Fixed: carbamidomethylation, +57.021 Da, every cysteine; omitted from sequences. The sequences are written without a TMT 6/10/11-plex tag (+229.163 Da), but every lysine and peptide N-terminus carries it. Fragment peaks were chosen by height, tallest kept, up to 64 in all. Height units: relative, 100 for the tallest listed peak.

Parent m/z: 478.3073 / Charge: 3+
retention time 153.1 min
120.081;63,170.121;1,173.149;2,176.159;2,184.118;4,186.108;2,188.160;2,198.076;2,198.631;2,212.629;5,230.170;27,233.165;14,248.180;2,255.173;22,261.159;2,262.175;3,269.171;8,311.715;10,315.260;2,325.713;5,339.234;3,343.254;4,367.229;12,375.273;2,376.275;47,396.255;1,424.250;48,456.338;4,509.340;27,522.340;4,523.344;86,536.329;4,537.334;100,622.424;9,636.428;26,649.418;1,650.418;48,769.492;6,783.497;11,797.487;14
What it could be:
- HGLIFLFK (secure, 99%)
Precursor error: -0.5 ppm; Share of listed intensity explained: 89%; Cleavages seen: 7 of 7; Source protein: Ubiquitin carboxyl-terminal hydrolase isozyme L5 (UCHL5, Q9Y5K5); Residues: 50-57; Neutral mass: 1431.900 Da
Assigned peaks: 120.081 (immonium F); 184.118 (b(1) 2+); 212.629 (b(2) 2+); 230.170 (tag ion); 233.165 (int. IF-CO); 261.159 (int. IF); 262.175 (y(2) 2+); 269.171 (b(3) 2+); 325.713 (b(4) 2+); 339.234 (a(1)); 367.229 (b(1)); 376.275 (y(1)); 396.255 (a(2)); 424.250 (b(2)); 509.340 (a(3)); 523.344 (y(2)); 537.334 (b(3)); 622.424 (a(4)); 636.428 (y(3)); 650.418 (b(4)); 769.492 (a(5)); 783.497 (y(4)); 797.487 (b(5))

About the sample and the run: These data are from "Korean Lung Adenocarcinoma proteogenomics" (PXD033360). The sample comes from Homo sapiens. The sample: material: lung tissue; clinical group: never-smoker lung adenocarcinoma without EGFR or ALK alteration; extract: tryptic peptides, high-pH reversed-phase fraction, global proteome; fraction: 10. Proteins were subjected to digestion with trypsin. The instrument in this experiment was Q Exactive; ions were fragmented by HCD.